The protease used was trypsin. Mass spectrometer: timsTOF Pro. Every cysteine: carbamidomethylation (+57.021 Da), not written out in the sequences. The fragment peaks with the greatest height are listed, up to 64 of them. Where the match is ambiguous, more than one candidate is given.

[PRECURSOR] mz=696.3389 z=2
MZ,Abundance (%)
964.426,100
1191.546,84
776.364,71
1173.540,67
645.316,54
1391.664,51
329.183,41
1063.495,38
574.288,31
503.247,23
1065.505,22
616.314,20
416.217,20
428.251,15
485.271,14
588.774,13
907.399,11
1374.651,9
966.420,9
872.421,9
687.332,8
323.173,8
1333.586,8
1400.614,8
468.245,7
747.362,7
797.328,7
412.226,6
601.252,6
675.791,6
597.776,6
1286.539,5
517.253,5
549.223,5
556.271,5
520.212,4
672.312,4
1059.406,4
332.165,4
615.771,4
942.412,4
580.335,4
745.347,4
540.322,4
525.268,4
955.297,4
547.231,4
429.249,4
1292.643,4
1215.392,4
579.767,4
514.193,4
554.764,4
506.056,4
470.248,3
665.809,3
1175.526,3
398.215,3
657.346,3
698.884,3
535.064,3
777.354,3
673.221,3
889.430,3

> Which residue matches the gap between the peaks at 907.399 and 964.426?
With a residue mass of 57.021, glycine (G) matches the gap of 57.027.

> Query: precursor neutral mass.
The neutral mass is 1390.663 Da, from (m/z − 1.00728) × 2.

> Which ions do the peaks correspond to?
y4 (416.217), y5 (503.247), y6 (574.288), y7 (645.316), y8 (776.364), y9 (907.399), y10 (964.426), y11 (1063.495), y12 (1191.546), b3 (329.183), b4 (428.251), b5 (485.271), b6 (616.314), b7 (747.362), b9 (889.430), y6-H2O (556.271), y12-H2O (1173.540), b5-NH3 (468.245), p-H2O++ (687.332), p (1391.664)

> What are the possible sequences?
TVQVGMMAASPDGK - high, 99%